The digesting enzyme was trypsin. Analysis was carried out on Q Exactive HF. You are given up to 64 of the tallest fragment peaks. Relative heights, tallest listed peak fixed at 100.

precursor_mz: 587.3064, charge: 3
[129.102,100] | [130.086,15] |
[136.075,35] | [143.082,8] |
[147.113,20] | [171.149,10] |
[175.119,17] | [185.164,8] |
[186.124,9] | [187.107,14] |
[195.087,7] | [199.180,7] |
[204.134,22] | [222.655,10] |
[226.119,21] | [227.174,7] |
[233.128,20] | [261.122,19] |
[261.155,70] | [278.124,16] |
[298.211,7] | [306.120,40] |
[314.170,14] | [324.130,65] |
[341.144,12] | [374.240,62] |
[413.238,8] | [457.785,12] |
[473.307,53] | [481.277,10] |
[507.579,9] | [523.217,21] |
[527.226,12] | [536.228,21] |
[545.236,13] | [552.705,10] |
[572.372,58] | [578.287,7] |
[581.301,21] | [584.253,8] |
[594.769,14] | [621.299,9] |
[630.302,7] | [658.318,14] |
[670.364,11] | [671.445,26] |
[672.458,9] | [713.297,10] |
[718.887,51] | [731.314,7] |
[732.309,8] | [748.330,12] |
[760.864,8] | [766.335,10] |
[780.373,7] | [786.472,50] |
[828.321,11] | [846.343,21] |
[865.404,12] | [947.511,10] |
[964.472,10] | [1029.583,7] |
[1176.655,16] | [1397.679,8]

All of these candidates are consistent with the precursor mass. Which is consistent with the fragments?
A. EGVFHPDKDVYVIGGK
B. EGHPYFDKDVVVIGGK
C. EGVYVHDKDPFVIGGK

Option: B; peptide: EGHPYFDKDVVVIGGK.

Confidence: confident, 99%
Ion assignments:
129.102 → y1-H2O
130.086 → y1-NH3
136.075 → Imm-Y
147.113 → y1
186.124 → y2-H2O
187.107 → y2-NH3
195.087 → int. GH
204.134 → y2
233.128 → int. PY-CO
261.122 → int. PY
261.155 → y3
298.211 → int. VVV
306.120 → b3-H2O
314.170 → int. DVV
324.130 → b3
374.240 → y4
413.238 → int. DVVV
457.785 → y9++
473.307 → y5
523.217 → int. PYFD
536.228 → b9-H2O++
545.236 → b9++
572.372 → y6
581.301 → precursor-H2O+++
594.769 → b10++
670.364 → y12++
671.445 → y7
713.297 → b6-H2O
718.887 → y13++
731.314 → b6
766.335 → int. PYFDKD
786.472 → y8
828.321 → b7-H2O
846.343 → b7
1029.583 → y10
1176.655 → y11